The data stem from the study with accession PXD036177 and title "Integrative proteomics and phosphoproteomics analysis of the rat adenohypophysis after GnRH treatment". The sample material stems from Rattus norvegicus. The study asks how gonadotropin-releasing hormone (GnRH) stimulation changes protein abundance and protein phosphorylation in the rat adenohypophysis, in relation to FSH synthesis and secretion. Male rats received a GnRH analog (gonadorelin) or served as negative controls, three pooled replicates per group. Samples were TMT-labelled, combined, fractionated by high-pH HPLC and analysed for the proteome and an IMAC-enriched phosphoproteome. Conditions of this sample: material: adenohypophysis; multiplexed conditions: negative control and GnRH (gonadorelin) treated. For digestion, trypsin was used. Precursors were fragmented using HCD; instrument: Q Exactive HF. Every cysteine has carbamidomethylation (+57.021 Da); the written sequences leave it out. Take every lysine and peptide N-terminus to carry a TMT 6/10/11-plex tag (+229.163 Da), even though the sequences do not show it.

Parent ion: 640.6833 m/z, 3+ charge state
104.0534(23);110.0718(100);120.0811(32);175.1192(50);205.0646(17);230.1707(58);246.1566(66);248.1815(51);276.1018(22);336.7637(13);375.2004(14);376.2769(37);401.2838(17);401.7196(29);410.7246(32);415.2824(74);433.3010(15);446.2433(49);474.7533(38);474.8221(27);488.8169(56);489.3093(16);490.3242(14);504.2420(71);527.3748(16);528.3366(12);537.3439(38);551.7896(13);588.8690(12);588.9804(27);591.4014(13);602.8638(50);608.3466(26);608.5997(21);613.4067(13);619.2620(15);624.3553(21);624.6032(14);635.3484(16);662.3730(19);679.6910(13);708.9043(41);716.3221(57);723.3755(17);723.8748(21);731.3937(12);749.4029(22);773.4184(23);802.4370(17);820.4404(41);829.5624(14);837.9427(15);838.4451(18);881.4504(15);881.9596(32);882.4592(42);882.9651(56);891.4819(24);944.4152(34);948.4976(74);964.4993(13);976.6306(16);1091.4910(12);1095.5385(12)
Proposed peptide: KIEFPMPN(+0.98)EEAR
Assignment confidence: 99%
Chemical formula: C80[13C]8H140N18[15N]2O25S; Mass error: +2.7 ppm; Bond coverage: 8 of 11; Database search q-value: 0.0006; Protein match: 26S proteasome regulatory subunit 6A (Psmc3, Q63569); Residues: 351-362; Protein's organism: Rattus norvegicus; Order taken from the database: K1-E3, P7-N8
Peak annotations: 175.1192: y(1), 246.1566: y(2), 375.2004: y(3), 504.2420: y(4), 716.3221: y(6), 944.4152: y(8), 1091.4910: y(9), 829.5624: b(3), 415.2824: b(3)^2+, 976.6306: b(4), 488.8169: b(4)^2+, 537.3439: b(5)^2+, 602.8638: b(6)^2+, 708.9043: b(8)^2+, 773.4184: b(9)^2+, 837.9427: b(10)^2+, 528.3366: b(5)-18^2+, 104.0534: imm. M, 120.0811: imm. F, 230.1707: tag ion, 838.4451: b(10)^2+ M+1